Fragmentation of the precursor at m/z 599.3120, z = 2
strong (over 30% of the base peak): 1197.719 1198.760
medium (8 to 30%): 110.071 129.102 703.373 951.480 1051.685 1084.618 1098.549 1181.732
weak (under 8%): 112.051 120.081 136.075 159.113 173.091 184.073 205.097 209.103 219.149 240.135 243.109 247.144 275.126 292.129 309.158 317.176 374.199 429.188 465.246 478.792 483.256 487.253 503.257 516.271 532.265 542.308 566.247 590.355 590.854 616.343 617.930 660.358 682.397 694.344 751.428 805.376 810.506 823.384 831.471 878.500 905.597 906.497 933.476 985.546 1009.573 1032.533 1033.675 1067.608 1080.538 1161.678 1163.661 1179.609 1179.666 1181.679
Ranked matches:
1. VFKEKHHSW, probability 99%
Modified residues: none; Monoisotopic mass: 1196.6091 Da; Share of listed intensity explained: 22%; Cleavages seen: 8 of 8; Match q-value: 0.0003; Protein match: Ribonuclease H2 subunit B (RNASEH2B, Q5TBB1); Species: Homo sapiens; Measured neutral mass: 1196.609 Da; Order taken from the database: none
Marked peaks:
110.071  immonium H
120.081  immonium F
205.097  y1
219.149  a2
247.144  b2
292.129  y2
429.188  y3
487.253  b4-NH3
532.265  internal-EKHH
566.247  y4
694.344  y5
751.428  b6-H2O
805.376  y6-H2O
823.384  y6
878.500  a7
906.497  b7
933.476  y7-H2O
951.480  y7
1080.538  y8-H2O
1098.549  y8

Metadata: Sample organism: Homo sapiens. Sample conditions: material: lung tumor tissue; clinical group: non-small cell lung carcinoma; extract: MHC class I immunoprecipitation (W6/32), eluted peptides. Protease digestion: not performed. The mass spectrometer used for acquisition was orbitrap.